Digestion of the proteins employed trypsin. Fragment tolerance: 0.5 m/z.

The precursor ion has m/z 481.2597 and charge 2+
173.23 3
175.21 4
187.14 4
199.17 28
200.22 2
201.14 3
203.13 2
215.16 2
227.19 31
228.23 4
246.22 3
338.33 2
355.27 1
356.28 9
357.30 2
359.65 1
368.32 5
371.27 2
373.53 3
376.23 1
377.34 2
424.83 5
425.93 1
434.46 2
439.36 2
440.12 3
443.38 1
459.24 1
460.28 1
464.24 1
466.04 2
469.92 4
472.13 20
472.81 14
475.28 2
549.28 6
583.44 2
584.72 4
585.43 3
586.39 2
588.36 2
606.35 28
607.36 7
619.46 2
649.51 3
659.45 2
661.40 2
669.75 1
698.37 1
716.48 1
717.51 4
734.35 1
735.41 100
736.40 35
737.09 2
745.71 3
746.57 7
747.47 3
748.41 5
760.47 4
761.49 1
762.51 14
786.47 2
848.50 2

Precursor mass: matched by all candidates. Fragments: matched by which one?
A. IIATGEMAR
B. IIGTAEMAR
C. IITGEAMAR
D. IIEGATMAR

Selected: D, IIEGATMAR.

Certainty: firm, 99%
Fragment annotation: y1 at 175.21, a2 at 199.17, b2 at 227.19, y2 at 246.22, b3 at 356.28, b3 M+1 at 357.30, y7^2+ at 368.32, y3 at 377.34, y8^2+ at 424.83, precursor-H2O^2+ at 472.13, y5 at 549.28, b6 at 585.43, y6-H2O at 588.36, y6 at 606.35, y6 M+1 at 607.36, y7 at 735.41, y7 M+1 at 736.40, y8 at 848.50